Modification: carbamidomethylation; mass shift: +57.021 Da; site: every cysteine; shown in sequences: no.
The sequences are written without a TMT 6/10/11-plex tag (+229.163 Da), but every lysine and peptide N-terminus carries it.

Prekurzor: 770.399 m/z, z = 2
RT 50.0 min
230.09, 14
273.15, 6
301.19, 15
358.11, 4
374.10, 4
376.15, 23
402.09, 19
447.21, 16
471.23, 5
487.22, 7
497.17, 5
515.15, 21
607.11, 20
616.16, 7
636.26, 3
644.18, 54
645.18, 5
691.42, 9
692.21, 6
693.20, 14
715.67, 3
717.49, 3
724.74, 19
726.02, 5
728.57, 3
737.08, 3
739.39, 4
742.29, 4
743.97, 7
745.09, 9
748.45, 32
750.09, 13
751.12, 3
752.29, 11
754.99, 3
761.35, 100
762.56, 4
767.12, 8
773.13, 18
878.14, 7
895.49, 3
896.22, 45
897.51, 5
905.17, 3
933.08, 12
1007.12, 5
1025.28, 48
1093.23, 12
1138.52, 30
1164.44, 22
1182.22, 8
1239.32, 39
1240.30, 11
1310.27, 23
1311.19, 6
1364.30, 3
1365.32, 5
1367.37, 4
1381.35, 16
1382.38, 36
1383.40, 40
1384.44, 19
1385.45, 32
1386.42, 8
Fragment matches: y1 +K (376.15), y2 +A (447.21), y3 +C (607.11), y4 +C (767.12), y5 +E (896.22), y6 +E (1025.28), y7 +L (1138.52), y8 +T (1239.32), b1 +A (301.19), b2 +T (402.09), b3 +L (515.15), b4 +E (644.18), b5 +E (773.13), b6 +C (933.08), b7 +C (1093.23), b8 +A (1164.44), y1-H2O (358.11), y4-NH3 (750.09), y5-H2O (878.14), b3-H2O (497.17), a1 (273.15), a2 (374.10), a3 (487.22), a4 (616.16), prec-H2O 2+ (761.35), b4 isotope (645.18), y4-NH3 isotope (751.12), y8 isotope (1240.30)
Top candidate: ATLEECCAK
Conf.: near certain
Modified residues: only the fixed ones
Theoretical neutral mass: 1538.7838 Da
Intensity explained: 61%
Bond coverage: 8 of 8
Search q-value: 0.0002
Protein match: Albumin (ALB, P02769)
Protein's organism: Bos taurus
Neutral mass: 1538.783 Da
Order not shown by the fragments: none

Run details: The specimen is from Mus musculus. Protease: trypsin. Spectra were acquired by CID fragmentation. The fragment scans are low resolution (about ±0.5 m/z).